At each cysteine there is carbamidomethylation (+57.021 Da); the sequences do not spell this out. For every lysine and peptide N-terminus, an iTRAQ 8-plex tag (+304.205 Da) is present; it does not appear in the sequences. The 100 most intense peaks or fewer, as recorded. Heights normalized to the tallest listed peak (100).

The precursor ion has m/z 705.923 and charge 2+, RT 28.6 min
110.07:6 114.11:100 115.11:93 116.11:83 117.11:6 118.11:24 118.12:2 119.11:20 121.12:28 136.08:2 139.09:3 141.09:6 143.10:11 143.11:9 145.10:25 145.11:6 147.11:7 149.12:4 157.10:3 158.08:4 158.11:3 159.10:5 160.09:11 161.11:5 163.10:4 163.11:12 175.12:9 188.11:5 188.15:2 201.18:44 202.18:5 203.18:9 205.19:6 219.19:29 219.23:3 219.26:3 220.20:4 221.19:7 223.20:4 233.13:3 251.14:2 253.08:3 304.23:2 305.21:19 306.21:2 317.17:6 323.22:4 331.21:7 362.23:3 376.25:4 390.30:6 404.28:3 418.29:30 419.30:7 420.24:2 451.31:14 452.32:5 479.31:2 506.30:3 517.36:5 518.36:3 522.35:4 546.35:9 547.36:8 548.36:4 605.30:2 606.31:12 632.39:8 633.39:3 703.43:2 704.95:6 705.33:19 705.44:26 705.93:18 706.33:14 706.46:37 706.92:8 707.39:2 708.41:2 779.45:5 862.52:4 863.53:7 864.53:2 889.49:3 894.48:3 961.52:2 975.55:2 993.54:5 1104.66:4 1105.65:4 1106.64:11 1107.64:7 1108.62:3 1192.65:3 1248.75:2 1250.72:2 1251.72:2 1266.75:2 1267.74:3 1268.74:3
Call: IVDAGEAK
Conf.: confident
Modifications: only the fixed ones
Chemical formula: C48[13C]14H107N15[15N]2O19
Calculated monoisotopic mass: 1409.8340 Da
Matched intensity: 48%
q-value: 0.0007
Observed mass: 1409.831 Da
Peaks accounted for:
- 114.11: reporter
- 115.11: reporter
- 116.11: reporter
- 117.11: reporter
- 118.11: reporter
- 118.12: reporter
- 119.11: reporter
- 121.12: reporter
- 305.21: intact tag
- 306.21: intact tag iso1
- 390.30: a1
- 418.29: b1
- 419.30: b1 iso1
- 451.31: y1
- 452.32: y1 iso1
- 517.36: b2
- 522.35: y2
- 632.39: b3
- 633.39: b3 iso1
- 703.43: b4
- 708.41: y4
- 779.45: y5
- 889.49: b6
- 894.48: y6
- 975.55: y7-18
- 993.54: y7

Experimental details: Organism of origin: Penaeus vannamei. Conditions of this sample: material: hepatopancreas; treatment: white spot syndrome virus infection; time: 12 h post infection. Protein cleavage by trypsin. Which instrument? Q Exactive HF.